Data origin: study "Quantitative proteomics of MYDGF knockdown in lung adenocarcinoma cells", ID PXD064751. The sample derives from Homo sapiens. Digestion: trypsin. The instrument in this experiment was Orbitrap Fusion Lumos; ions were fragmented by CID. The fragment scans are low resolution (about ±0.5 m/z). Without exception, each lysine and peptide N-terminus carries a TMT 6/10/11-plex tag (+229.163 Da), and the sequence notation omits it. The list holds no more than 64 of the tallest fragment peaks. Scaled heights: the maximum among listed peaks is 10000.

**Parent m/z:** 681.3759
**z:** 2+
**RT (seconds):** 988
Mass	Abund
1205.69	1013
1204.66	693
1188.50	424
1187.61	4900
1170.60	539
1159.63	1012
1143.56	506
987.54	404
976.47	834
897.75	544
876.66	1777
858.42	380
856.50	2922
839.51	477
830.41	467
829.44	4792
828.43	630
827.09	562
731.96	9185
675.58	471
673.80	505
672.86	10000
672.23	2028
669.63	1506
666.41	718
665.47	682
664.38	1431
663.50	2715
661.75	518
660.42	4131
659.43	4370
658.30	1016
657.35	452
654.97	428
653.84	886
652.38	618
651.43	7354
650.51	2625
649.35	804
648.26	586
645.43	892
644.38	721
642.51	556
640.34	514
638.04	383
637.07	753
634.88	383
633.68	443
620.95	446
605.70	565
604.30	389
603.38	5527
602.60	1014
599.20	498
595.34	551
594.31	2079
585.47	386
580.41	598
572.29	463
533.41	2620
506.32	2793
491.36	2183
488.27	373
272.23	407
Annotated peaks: y4 at 506.32; y7 at 829.44; b2 at 533.41; b5 at 856.50; b8 at 1187.61; b8(2+) at 594.31; y4-18 at 488.27; b5-17 at 839.51; b8-17 at 1170.60; a8 at 1159.63; parent-18(2+) at 672.86; y7 M+1 at 830.41; b8 M+1 at 1188.50
Call: FRPPETTER
ID confidence: fairly confident, 95%
Other candidates: -
Mods: only the fixed ones | Chemical formula: C57[13C]4H97N16[15N]O18 | Intensity explained: 33% | Backbone bonds with an ion: 3 of 8 | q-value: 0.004 | Source protein: Importin-9 (IPO9, Q96P70) | Protein's organism: Homo sapiens | Measured neutral mass: 1360.737 Da | Order not fixed by the main ion series: F1-R2, P3-E5, T6-E8